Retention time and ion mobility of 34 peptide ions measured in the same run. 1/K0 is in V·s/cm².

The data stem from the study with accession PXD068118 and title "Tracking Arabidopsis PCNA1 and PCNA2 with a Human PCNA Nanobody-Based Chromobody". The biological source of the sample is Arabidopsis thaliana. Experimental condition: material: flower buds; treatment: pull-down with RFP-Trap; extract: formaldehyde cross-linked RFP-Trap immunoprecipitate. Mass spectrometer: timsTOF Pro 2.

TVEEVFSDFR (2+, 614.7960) RT 51.6 min; 1/K0 = 0.911
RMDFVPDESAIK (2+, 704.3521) RT 37.6 min; 1/K0 = 0.983
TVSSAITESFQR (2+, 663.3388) RT 34.3 min; 1/K0 = 0.952
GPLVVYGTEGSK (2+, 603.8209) RT 27.5 min; 1/K0 = 0.914
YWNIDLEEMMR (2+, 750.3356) RT 71.3 min; 1/K0 = 1.016
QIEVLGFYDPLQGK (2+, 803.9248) RT 71.4 min; 1/K0 = 1.051
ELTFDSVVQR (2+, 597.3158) RT 43.2 min; 1/K0 = 0.913
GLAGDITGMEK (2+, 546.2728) RT 32.6 min; 1/K0 = 0.847
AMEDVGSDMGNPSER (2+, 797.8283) RT 20.1 min; 1/K0 = 1.028
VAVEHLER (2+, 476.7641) RT 15.2 min; 1/K0 = 0.844
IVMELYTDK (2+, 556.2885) RT 38.9 min; 1/K0 = 0.889
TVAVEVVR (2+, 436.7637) RT 23.5 min; 1/K0 = 0.801
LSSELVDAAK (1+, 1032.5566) RT 24.2 min; 1/K0 = 1.220
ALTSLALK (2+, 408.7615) RT 35.2 min; 1/K0 = 0.779
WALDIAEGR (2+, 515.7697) RT 47.8 min; 1/K0 = 0.828
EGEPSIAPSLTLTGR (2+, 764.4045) RT 49.4 min; 1/K0 = 1.003
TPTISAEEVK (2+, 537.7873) RT 20.5 min; 1/K0 = 0.867
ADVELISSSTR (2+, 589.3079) RT 26.8 min; 1/K0 = 0.890
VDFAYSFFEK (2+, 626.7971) RT 64.7 min; 1/K0 = 0.929
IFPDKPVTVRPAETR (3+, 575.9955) RT 24.5 min; 1/K0 = 0.883
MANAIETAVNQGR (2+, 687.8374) RT 28.8 min; 1/K0 = 0.968
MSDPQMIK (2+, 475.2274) RT 19.8 min; 1/K0 = 0.800
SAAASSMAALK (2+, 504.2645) RT 20.1 min; 1/K0 = 0.825
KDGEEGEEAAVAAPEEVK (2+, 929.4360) RT 18.7 min; 1/K0 = 1.094
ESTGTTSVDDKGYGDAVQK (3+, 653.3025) RT 14.0 min; 1/K0 = 0.892
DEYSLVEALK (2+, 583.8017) RT 54.2 min; 1/K0 = 0.914
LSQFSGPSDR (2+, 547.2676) RT 17.0 min; 1/K0 = 0.842
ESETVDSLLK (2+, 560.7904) RT 35.9 min; 1/K0 = 0.876
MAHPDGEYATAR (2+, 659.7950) RT 13.0 min; 1/K0 = 0.985
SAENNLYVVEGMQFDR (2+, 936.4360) RT 55.8 min; 1/K0 = 1.081
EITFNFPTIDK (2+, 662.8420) RT 64.9 min; 1/K0 = 0.935
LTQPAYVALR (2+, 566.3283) RT 35.2 min; 1/K0 = 0.870
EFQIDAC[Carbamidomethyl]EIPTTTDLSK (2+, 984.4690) RT 56.8 min; 1/K0 = 1.154
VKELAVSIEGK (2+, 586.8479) RT 25.0 min; 1/K0 = 0.893